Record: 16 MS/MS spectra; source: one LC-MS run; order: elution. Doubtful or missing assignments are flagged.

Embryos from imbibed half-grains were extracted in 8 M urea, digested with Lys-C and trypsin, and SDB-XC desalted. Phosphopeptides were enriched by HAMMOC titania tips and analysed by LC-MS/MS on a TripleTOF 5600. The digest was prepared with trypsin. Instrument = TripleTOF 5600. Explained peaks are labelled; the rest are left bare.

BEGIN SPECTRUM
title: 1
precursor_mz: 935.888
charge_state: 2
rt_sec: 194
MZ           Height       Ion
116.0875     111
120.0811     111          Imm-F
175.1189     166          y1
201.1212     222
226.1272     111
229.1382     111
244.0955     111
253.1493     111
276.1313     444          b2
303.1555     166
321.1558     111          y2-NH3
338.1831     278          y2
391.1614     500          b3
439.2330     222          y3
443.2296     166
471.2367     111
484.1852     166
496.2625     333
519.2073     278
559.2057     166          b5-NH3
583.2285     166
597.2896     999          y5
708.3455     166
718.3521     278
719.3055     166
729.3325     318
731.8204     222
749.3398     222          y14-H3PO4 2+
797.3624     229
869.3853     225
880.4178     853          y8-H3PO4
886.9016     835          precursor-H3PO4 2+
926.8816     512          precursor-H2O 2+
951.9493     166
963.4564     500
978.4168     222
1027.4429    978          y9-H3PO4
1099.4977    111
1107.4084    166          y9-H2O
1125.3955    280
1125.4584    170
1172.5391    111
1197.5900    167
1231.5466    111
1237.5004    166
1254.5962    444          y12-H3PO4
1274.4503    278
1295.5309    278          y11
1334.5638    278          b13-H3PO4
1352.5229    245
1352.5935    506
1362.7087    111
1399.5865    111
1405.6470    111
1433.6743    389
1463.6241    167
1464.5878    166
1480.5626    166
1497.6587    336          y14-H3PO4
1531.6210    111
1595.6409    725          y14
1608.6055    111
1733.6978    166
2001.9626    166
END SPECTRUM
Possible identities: {"FQDQGGIM(ox)T(ph)AETGTYR": "90%", "FQDQGGIM(ox)TAET(ph)GTYR": "5%"}
PTMs: oxidation on M8 and phosphorylation on T9
Bonds covered: 7 of 15
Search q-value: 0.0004

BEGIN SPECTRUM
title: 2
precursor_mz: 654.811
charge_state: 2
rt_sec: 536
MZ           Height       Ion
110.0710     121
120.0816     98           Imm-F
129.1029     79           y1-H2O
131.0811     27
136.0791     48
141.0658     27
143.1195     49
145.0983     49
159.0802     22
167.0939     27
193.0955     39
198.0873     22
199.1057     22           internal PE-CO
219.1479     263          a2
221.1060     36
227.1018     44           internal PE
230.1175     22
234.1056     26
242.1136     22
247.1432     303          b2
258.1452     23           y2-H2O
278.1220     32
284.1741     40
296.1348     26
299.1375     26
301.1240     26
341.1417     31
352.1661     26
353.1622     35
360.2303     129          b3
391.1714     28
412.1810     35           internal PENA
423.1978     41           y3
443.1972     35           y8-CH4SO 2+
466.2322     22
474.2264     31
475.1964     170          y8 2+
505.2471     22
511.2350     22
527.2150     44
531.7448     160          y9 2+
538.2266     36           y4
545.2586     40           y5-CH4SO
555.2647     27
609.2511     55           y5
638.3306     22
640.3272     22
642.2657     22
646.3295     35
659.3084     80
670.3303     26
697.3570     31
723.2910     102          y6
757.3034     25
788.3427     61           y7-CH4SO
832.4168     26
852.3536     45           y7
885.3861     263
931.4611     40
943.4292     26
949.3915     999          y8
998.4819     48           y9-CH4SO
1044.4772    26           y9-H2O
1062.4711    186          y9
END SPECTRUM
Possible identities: {"FVLPENADM(ox)EK": "99%"}
PTMs: oxidation on M9
Bonds covered: 7 of 10
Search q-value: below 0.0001

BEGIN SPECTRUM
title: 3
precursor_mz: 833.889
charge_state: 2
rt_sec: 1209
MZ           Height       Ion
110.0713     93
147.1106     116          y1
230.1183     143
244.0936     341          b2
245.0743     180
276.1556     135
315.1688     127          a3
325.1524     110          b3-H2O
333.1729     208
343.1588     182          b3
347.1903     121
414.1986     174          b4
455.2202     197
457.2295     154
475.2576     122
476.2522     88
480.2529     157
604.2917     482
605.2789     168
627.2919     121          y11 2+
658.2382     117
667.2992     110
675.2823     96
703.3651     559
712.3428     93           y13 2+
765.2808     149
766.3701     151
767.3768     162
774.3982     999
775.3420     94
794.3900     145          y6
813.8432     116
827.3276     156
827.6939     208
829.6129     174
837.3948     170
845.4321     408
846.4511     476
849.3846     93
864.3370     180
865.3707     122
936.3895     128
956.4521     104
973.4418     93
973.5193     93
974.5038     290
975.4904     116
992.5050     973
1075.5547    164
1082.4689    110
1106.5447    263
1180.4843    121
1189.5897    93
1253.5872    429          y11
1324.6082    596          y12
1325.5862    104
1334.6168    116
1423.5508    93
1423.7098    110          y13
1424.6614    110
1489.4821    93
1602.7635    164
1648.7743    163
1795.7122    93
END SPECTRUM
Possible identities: {"ENVAAMADAMSC(cam)RLK": "90%"}
PTMs: carbamidomethylation on C12
Bonds covered: 5 of 14
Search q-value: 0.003

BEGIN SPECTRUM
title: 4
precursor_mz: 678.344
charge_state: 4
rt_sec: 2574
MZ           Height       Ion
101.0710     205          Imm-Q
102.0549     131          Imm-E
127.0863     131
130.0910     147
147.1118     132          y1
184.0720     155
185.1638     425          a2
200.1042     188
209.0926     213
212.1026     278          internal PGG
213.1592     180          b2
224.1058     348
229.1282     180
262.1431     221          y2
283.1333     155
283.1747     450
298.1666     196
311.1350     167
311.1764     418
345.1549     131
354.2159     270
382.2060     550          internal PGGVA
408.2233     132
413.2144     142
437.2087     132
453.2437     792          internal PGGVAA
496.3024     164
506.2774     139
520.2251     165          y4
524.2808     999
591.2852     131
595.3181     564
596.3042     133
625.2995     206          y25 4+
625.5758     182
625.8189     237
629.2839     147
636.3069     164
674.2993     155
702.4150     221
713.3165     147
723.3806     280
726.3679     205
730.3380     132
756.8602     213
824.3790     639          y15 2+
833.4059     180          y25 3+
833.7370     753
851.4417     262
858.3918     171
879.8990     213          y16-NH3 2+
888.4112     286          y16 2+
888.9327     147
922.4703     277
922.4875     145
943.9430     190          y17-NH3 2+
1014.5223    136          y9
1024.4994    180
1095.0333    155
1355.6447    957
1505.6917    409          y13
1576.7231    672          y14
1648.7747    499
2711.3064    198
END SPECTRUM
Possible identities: {"VIPGGVAAAAQQAAETNM(ox)RPGLAEEDK": "90%"}
PTMs: oxidation on M18
Bonds covered: 9 of 26
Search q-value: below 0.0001

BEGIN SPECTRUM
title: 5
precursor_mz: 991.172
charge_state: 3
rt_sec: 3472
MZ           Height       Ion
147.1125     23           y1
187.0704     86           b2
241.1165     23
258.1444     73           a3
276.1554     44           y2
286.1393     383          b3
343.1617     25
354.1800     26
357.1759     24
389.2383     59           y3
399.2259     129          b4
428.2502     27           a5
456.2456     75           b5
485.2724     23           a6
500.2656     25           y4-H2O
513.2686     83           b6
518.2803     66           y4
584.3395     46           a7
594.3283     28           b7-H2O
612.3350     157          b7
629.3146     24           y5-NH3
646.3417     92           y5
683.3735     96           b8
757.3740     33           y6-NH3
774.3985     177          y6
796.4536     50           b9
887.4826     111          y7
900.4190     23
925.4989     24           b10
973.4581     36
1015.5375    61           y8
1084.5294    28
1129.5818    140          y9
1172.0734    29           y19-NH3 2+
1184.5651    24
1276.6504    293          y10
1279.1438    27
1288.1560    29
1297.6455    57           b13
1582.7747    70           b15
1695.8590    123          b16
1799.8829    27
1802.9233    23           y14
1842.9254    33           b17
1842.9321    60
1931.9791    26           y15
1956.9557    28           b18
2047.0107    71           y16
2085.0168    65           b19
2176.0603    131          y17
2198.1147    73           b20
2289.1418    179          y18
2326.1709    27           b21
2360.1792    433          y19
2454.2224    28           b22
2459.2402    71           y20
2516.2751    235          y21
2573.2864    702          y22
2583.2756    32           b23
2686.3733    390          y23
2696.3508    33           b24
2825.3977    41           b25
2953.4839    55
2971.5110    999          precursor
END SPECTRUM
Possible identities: {"DAVLGGVALEDEQREIFNQIQQELEK": "99%"}
PTMs: none
Bonds covered: 23 of 25
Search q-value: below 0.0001

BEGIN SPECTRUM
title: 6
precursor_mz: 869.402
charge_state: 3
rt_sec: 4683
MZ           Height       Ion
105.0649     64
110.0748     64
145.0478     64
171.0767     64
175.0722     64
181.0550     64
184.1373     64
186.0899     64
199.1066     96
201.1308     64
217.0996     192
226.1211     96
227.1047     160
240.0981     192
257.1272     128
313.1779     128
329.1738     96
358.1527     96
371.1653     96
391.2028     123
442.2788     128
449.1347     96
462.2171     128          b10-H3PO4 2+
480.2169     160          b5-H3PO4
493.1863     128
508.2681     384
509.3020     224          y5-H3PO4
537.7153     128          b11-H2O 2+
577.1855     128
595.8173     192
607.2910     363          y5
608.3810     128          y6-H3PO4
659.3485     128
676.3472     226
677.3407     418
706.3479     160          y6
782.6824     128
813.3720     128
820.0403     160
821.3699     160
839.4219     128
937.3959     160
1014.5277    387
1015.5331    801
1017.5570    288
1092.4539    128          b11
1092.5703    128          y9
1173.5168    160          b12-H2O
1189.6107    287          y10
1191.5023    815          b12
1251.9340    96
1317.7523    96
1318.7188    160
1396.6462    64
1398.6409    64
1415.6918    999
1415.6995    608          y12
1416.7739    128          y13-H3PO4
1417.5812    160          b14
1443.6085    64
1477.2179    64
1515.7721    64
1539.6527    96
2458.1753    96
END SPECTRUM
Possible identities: {"HVSSS(ph)PASTSAVPEPC(cam)LIVPVS(ph)PK": "50%", "HVSS(ph)SPASTSAVPEPC(cam)LIVPVS(ph)PK": "15%", "HVS(ph)SSPASTSAVPEPC(cam)LIVPVS(ph)PK": "10%", "HVSSSPAS(ph)TSAVPEPC(cam)LIVPVS(ph)PK": "5%", "other": "20%"}

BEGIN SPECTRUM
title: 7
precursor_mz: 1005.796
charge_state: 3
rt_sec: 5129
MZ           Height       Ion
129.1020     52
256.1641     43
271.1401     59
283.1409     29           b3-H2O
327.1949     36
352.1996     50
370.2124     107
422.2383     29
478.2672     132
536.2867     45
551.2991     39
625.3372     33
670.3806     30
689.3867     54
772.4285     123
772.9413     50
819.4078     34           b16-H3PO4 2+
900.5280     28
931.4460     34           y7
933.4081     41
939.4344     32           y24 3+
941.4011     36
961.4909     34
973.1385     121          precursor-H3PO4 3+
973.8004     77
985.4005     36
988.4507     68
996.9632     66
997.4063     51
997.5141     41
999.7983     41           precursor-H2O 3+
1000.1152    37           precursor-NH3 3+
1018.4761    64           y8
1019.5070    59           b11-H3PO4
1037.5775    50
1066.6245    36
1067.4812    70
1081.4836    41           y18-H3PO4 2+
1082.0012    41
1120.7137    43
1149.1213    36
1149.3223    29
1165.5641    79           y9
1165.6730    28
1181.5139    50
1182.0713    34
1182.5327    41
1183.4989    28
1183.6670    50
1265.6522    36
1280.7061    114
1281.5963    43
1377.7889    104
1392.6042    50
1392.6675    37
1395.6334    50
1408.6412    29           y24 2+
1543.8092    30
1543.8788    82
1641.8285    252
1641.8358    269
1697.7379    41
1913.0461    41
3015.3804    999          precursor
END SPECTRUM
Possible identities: {"AQTAALISHGS(ph)FDLKDDFSEQEEQLR": "70%", "AQTAALIS(ph)HGSFDLKDDFSEQEEQLR": "10%", "AQT(ph)AALISHGSFDLKDDFSEQEEQLR": "5%"}

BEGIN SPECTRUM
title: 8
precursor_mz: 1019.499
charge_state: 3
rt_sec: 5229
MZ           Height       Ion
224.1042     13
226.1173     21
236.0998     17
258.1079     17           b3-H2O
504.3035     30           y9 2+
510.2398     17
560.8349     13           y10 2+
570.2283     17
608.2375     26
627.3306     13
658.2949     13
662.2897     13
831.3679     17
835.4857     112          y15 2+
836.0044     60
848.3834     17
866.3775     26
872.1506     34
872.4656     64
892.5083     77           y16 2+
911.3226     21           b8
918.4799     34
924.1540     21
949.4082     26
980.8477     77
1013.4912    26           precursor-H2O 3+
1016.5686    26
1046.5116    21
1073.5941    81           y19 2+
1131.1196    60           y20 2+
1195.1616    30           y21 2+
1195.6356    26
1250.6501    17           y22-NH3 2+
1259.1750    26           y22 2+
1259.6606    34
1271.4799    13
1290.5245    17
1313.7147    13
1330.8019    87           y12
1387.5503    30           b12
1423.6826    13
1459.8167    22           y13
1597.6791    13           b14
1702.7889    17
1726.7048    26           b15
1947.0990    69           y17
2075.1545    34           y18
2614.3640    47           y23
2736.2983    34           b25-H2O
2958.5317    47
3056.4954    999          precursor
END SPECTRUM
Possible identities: {"TSSS(ph)PQQDAQYNPIEPILGPRPSPLQR": "45%", "TS(ph)SSPQQDAQYNPIEPILGPRPSPLQR": "15%", "TSS(ph)SPQQDAQYNPIEPILGPRPSPLQR": "15%", "T(ph)SSSPQQDAQYNPIEPILGPRPSPLQR": "10%"}

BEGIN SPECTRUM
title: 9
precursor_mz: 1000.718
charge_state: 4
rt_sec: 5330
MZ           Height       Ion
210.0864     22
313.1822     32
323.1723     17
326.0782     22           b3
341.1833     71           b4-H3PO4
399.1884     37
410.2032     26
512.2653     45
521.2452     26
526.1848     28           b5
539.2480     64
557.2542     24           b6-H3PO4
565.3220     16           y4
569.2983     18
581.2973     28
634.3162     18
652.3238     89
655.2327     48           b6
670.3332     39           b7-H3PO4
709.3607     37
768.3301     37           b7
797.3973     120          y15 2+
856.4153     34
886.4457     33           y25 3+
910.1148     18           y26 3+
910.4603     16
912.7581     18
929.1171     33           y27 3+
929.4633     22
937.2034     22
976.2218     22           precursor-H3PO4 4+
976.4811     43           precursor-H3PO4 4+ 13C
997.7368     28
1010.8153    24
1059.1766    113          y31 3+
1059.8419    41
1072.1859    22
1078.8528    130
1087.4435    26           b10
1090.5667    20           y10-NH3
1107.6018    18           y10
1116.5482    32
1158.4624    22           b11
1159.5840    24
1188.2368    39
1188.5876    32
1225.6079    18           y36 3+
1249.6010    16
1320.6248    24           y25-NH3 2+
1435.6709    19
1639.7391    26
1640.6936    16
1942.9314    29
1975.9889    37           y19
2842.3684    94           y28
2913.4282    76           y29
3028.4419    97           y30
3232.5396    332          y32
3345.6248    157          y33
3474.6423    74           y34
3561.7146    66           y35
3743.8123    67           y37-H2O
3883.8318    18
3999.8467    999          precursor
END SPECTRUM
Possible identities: {"AS(ph)SLSELGFDAGGASSGFFRPVADGC(cam)PATPTSSAVPHRR": "45%", "ASS(ph)LSELGFDAGGASSGFFRPVADGC(cam)PATPTSSAVPHRR": "40%", "other": "15%"}

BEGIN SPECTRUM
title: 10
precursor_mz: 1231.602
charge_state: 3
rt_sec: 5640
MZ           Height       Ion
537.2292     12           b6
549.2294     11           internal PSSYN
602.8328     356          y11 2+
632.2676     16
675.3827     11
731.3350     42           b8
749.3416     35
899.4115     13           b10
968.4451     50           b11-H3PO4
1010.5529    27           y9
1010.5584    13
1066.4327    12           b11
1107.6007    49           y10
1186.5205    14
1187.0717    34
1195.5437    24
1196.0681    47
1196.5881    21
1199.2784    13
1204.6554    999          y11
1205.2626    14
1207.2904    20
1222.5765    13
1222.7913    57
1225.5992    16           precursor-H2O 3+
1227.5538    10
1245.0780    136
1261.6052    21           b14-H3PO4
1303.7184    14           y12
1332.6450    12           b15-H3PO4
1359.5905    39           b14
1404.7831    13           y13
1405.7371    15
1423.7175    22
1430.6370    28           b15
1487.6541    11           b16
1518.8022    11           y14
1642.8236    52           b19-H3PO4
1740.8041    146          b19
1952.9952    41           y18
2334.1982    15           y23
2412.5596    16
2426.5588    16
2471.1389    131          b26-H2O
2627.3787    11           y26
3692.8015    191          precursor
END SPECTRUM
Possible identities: {"TGFSSGPPPAS(ph)PPVAGGPVPSSYNTVPPPPDEIQLAK": "90%"}
PTMs: phosphorylation on S11
Bonds covered: 14 of 36
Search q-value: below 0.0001

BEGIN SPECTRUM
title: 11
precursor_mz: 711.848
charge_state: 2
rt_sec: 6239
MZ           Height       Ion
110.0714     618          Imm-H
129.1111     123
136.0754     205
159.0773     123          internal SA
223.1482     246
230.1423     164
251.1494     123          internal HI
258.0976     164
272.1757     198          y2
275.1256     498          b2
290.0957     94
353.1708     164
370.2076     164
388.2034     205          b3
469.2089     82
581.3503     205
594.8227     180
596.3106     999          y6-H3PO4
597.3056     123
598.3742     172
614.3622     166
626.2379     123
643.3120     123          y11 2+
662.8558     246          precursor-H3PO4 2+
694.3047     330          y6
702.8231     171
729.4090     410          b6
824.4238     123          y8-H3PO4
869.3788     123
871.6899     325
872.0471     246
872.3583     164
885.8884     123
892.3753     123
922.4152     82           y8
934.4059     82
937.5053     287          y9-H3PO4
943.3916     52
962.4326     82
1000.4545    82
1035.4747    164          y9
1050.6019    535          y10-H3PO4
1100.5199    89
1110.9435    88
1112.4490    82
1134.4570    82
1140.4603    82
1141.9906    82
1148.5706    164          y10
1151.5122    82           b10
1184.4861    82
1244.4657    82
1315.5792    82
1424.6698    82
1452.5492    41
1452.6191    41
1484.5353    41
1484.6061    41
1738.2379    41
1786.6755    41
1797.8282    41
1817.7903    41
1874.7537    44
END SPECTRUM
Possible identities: {"HHILLDPSAS(ph)PR": "75%", "HHILLDPS(ph)ASPR": "25%"}

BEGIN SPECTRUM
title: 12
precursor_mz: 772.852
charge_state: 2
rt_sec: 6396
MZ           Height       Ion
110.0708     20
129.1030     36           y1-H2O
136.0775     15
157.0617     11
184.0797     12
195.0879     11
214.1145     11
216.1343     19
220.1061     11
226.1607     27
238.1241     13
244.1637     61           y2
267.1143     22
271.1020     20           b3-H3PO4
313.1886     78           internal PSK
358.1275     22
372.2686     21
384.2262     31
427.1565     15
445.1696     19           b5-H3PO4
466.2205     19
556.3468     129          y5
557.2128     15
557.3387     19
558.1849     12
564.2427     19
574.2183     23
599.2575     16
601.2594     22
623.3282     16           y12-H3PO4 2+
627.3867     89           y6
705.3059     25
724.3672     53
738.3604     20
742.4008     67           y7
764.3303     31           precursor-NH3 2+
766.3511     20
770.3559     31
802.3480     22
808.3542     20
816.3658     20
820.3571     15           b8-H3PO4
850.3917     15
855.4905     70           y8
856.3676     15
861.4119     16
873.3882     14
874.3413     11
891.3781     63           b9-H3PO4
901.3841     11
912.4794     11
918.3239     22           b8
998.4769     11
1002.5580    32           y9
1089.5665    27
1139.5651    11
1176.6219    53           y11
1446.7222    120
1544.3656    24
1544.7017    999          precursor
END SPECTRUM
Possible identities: {"SNS(ph)SSFLDAPSKPK": "70%", "S(ph)NSSSFLDAPSKPK": "25%"}

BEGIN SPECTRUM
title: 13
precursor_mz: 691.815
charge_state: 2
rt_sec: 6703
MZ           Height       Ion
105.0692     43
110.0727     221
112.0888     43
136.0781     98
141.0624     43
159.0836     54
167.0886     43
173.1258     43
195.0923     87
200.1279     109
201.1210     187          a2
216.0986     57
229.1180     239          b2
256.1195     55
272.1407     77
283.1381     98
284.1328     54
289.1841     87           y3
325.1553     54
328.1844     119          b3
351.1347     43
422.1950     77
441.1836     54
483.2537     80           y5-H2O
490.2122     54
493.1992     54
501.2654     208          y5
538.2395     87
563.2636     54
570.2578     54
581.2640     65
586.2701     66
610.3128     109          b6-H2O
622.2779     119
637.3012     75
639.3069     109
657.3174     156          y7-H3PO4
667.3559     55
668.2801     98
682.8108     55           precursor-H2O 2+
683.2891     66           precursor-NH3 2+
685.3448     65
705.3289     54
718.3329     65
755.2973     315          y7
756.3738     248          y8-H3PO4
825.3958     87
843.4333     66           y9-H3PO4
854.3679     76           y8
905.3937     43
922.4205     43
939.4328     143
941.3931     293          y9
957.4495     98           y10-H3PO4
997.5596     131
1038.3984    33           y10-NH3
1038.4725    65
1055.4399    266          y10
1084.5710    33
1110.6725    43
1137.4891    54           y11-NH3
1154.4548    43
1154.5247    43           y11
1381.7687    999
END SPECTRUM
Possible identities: {"DLVNSVSS(ph)PDAAK": "75%", "DLVNSVS(ph)SPDAAK": "20%"}

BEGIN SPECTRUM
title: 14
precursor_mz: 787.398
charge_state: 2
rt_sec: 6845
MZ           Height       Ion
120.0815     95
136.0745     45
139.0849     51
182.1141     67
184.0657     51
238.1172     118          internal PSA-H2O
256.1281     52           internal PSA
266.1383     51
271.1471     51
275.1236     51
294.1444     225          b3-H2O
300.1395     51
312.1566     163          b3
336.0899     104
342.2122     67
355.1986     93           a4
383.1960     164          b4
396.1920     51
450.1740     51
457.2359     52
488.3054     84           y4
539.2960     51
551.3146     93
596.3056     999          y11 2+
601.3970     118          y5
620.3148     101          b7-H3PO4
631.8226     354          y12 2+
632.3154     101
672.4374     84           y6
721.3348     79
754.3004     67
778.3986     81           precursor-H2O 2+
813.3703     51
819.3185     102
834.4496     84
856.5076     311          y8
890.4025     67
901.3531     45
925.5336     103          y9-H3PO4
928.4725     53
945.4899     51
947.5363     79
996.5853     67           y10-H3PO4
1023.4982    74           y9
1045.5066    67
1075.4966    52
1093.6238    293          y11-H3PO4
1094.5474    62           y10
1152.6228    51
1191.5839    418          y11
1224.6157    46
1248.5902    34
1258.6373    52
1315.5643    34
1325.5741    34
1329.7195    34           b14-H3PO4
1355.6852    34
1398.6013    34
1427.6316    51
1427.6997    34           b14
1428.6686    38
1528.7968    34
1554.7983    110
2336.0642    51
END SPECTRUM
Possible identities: {"(pyro)-QTVAPAS(ph)PSALDLIK": "99%"}
PTMs: cyclisation to pyroglutamate on the N-terminus and phosphorylation on S7
Bonds covered: 9 of 14
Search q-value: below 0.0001

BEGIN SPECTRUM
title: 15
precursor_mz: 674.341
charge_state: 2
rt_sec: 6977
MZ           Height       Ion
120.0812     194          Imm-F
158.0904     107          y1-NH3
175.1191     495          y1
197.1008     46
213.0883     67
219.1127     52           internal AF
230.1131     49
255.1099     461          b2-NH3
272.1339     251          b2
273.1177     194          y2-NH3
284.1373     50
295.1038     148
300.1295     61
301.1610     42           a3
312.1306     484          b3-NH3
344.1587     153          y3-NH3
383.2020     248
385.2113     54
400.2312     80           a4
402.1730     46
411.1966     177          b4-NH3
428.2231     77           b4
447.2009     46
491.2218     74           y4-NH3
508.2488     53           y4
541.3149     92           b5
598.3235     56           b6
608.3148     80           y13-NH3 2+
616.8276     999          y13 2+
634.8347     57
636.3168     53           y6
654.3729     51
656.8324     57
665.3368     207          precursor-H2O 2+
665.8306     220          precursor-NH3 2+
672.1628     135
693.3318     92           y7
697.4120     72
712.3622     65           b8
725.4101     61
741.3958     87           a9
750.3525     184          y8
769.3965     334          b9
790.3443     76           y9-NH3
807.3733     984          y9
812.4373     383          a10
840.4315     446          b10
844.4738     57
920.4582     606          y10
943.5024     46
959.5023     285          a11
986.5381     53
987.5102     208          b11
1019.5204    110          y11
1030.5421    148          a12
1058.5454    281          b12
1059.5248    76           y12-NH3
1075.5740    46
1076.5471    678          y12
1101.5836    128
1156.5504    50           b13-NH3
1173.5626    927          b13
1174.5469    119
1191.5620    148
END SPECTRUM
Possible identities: {"DRGVLGGGGAFADR": "99%"}
PTMs: none
Bonds covered: 13 of 13
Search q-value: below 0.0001

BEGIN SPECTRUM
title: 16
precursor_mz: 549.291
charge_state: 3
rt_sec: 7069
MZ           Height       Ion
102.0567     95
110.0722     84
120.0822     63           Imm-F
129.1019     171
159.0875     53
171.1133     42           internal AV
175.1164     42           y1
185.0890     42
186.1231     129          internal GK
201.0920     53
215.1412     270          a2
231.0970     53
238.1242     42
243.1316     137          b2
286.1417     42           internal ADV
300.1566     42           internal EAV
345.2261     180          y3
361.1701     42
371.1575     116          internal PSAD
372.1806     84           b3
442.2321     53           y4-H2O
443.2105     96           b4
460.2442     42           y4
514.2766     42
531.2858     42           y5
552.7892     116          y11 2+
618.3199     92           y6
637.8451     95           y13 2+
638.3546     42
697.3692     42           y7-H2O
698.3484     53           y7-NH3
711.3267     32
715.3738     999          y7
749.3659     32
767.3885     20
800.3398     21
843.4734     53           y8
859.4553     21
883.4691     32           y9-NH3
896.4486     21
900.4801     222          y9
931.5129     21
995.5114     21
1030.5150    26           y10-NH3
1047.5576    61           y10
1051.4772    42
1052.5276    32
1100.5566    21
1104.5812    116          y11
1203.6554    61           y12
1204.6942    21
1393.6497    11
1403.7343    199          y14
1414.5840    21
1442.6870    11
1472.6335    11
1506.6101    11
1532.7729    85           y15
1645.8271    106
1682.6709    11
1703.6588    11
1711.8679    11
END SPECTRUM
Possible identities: {"IEEAVGFGKPSADVAR": "99%"}
PTMs: none
Bonds covered: 14 of 15
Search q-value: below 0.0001